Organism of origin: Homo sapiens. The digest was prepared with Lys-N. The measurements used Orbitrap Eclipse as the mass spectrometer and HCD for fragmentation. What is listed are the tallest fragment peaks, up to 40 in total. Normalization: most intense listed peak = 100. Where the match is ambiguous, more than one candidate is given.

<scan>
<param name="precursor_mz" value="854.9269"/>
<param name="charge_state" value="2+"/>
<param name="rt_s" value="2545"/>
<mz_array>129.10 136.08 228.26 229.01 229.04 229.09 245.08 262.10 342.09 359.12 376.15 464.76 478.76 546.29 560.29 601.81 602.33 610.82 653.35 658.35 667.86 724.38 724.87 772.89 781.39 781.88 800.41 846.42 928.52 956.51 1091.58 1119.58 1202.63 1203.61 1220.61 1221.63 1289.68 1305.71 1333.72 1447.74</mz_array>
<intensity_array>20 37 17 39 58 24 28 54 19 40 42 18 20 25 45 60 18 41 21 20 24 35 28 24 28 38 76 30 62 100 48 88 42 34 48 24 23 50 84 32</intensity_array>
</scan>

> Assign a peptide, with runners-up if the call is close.
KLRTEGDGVYTLNNE, probability 99%

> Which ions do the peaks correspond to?
b_9	956.51
b_10	1119.58
b_12	1333.72
b_7	800.41
a_9	928.52
b_11-H2O++	601.81
y_2	262.10
a_12	1305.71
a_10	1091.58
b_11	1220.61
b_10++	560.29
b_11-H2O	1202.63
y_3	376.15
b_11++	610.82
y_3-NH3	359.12
y_14-H2O++	781.88
imm(Y)	136.08
b_13++	724.38
b_11-NH3	1203.61
b_13	1447.74
precursor-NH3++	846.42
b_14++	781.39
y_2-NH3	245.08
int NN	229.09
b_14-NH3++	772.89
b_9++	478.76
b_12-H2O++	658.35

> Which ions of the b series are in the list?
b7, b9, b10, b11, b12, b13 and b14.

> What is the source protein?
Haptoglobin (HP, P00738), residues 116 to 130.

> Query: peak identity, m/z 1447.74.
What appears at m/z 1447.74 is b_13, namely the first 13 residues (KLRTEGDGVYTLN), charge 1+.

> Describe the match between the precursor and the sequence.
The calculated m/z equals 854.9287; accordingly, the error equals -2.1 ppm.